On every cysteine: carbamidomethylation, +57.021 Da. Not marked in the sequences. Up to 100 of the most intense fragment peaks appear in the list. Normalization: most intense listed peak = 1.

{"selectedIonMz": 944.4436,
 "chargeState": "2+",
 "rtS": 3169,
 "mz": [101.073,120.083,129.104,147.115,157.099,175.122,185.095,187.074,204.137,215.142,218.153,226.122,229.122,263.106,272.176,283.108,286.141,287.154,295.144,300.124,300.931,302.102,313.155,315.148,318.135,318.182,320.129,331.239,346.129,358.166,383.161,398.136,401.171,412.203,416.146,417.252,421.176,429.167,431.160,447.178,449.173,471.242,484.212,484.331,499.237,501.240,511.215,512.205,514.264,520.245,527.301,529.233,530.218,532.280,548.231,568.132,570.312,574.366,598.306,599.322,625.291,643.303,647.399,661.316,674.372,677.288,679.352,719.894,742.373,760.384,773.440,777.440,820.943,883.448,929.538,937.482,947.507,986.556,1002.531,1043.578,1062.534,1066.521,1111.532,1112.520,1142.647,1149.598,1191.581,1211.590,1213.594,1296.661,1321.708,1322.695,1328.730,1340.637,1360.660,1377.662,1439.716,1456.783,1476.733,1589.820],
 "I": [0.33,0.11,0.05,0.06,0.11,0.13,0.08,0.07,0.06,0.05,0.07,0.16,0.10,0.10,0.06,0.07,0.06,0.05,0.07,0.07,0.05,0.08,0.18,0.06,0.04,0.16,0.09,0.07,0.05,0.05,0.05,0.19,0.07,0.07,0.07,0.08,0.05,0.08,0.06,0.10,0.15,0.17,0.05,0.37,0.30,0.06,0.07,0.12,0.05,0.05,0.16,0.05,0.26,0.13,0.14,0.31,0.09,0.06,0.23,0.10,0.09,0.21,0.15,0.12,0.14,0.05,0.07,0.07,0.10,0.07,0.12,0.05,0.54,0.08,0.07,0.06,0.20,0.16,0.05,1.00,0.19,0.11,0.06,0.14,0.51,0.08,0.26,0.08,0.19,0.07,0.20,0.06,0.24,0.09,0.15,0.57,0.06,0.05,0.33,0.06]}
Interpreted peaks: 147.12 -> y1, 204.14 -> y2, 318.18 -> y3, 417.25 -> y4, 532.28 -> y5, 679.35 -> y6, 883.45 -> y8, 1112.52 -> y10, 1211.59 -> y11, 1340.64 -> y12, 263.11 -> b2, 320.13 -> b3, 449.17 -> b4, 677.29 -> b6, 129.10 -> y1-H2O, 431.16 -> b4-H2O, 421.18 -> a4, 120.08 -> F immonium
Interpretation: FDGEVEVNDGFFN[Deamidated]VNGK
Confidence: 0.90
Calculated mass: 1886.8323 Da
Matched intensity: 12%

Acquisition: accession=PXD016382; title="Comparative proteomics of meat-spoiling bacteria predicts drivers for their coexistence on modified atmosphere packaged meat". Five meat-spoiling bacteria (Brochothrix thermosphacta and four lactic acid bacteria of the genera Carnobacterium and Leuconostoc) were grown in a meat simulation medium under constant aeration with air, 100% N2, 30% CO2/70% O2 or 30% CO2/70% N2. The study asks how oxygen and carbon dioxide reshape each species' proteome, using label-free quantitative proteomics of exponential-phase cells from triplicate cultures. Recorded for this sample: material: bacterial cells; medium: meat simulation medium; time: exponential growth phase. Enzyme: trypsin. The instrument was Q Exactive HF-X, and the fragmentation method was HCD.